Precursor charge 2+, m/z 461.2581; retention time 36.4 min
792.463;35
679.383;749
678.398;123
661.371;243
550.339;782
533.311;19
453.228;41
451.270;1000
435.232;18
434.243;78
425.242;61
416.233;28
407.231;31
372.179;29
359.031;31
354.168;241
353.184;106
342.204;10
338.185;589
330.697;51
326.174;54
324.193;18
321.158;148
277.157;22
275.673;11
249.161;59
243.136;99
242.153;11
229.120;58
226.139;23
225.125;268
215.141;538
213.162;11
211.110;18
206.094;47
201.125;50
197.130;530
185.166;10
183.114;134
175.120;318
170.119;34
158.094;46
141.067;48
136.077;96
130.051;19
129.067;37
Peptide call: ELQ(deam)VLYR
P(correct): 0.99
Modified residues: deamidation on Q3 | Chemical formula: C42H68N10O13 | Precursor error: +5.3 ppm | Matched intensity: 76% | Stretches of unproven order: none
Ion assignments: 136.077 is Imm-Y, 158.094 is y1-NH3, 175.120 is y1, 185.166 is int. VL-CO, 201.125 is int. Q(deam)V-CO, 213.162 is int. VL, 215.141 is a2, 225.125 is b2-H2O, 229.120 is int. Q(deam)V, 243.136 is b2, 249.161 is int. LY-CO, 275.673 is y4++, 277.157 is int. LY, 321.158 is y2-NH3, 338.185 is y2, 342.204 is int. LQ(deam)V, 354.168 is b3-H2O, 372.179 is b3, 434.243 is y3-NH3, 451.270 is y3, 533.311 is y4-NH3, 550.339 is y4, 679.383 is y5, 792.463 is y6

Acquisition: The biological source of the sample is Homo sapiens. enzyme=trypsin. Fragmentation mode: HCD.